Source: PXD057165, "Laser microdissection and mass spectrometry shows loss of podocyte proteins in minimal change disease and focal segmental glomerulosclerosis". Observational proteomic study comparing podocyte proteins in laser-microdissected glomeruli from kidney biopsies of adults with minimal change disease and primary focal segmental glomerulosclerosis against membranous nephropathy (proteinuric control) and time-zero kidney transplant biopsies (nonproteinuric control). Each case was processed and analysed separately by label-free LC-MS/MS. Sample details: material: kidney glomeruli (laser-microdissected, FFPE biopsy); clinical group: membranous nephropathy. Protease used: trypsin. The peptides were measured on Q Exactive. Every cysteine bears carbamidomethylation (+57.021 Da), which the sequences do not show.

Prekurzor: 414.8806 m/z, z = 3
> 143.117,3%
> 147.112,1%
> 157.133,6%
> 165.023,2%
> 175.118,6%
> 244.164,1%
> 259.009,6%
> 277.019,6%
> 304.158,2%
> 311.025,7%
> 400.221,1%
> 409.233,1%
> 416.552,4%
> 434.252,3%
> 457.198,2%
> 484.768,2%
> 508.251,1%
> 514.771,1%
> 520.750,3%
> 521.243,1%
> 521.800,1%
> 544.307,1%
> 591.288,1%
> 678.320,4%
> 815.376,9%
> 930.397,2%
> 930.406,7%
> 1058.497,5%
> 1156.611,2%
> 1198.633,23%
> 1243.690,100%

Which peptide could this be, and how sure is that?
#1 ALKN[+0.9840]HEDKMR | 99%

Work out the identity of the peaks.
| m/z | ion |
|---|---|
| 157.133 | a2 |
| 175.118 | y1 |
| 434.252 | y3 |
| 457.198 | y7-NH3++ |
| 520.750 | y8-H2O++ |
| 521.243 | y8-NH3++ |
| 678.320 | y5 |
| 815.376 | y6 |
| 930.406 | y7 |
| 1058.497 | y8 |

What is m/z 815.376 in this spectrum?
The ion y6 gives the peak at m/z 815.376; it corresponds to the last 6 residues (HEDKMR), charge 1+.

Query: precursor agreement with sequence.
Calc. m/z 414.8802, error +1.1 ppm.

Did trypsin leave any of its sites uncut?
2, namely after K3 and K8.